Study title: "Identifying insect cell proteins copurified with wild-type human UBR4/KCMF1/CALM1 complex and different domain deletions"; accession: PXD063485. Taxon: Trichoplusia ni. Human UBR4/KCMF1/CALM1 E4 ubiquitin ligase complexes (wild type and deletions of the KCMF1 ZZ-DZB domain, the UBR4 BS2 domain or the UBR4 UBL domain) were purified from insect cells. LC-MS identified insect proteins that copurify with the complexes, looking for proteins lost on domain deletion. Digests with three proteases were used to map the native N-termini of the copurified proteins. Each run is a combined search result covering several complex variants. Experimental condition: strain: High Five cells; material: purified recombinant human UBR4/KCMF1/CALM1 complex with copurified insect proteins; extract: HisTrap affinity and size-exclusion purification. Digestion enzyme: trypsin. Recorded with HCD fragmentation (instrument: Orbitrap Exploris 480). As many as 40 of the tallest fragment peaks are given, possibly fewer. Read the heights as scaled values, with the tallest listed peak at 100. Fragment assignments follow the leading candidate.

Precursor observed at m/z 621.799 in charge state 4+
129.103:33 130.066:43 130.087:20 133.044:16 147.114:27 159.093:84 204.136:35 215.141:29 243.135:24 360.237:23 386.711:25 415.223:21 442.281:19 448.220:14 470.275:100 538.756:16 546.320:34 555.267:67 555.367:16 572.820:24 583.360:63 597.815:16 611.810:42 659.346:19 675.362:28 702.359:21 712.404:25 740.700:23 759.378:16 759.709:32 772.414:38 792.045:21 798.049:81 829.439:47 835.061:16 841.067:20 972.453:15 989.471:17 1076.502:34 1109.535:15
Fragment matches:
147.114: y1 +K
360.237: y3 +GR
546.320: y4 +W
675.362: y5 +E
772.414: y6 +P
386.711: y6(2+)
829.439: y7 +G
415.223: y7(2+)
989.471: y8 +C(cam)
1076.502: y9 +S
538.756: y9(2+)
243.135: b2 +LE
448.220: b7(2+)
1109.535: b9 +VD
555.267: b9(2+)
611.810: b10(2+) +L
129.103: y1-18
130.087: y1-17
972.453: y8-17
215.141: a2
133.044: imm C(cam)
159.093: imm W
Rank 1: LEEERHTVDLWSC(cam)GPEWGRK - 0.99
PTMs: carbamidomethylation on C13; Molecular formula: C108H162N32O34S; Calculated mass: 2483.1652 Da; Protein: Breast cancer metastasis-suppressor 1-like protein (LOC113503653, A0A7E5WMY6); Residues: 170-189; Species: Trichoplusia ni; Stretches of unproven order: L1-E2, E3-T7, V8-D9, G18-R19